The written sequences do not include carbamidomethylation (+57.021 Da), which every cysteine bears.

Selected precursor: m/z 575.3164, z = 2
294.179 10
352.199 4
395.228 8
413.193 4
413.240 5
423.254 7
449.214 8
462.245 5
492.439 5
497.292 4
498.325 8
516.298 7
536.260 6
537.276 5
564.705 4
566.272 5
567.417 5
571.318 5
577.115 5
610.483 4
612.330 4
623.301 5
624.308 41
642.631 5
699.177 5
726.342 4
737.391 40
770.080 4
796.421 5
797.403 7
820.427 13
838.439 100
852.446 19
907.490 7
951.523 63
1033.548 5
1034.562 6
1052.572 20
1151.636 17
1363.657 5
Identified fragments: 537.276 = y4+, 624.308 = y5+, 737.391 = y6+, 838.439 = y7+, 951.523 = y8+, 1052.572 = y9+, 413.240 = b4+, 449.214 = y3-NH3+, 820.427 = y7-H2O+, 1034.562 = y9-H2O+, 294.179 = b3-H2O+, 395.228 = b4-H2O+
Rank 1: PTITLSAYQR (confidence 99%)
Chemical formula: C51H84N14O16 | Error: -0.6 ppm | Protein: Nuclear pore complex protein Nup88 (Nup88, Q8CEC0) | Observed mass: 1148.618 Da | Order not shown by the fragments: A7-R10

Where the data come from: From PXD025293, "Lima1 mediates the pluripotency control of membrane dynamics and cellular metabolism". The sample comes from Mus musculus. Recorded for this sample: treatment: proximity-dependent biotinylation of Lima1 interactors; extract: anti-biotin antibody enrichment of biotinylated peptides. The peptides come from proteins digested with trypsin. The data come from timsTOF Pro. Fragment m/z values are singly charged equivalents where a charge could be assigned, and as recorded otherwise.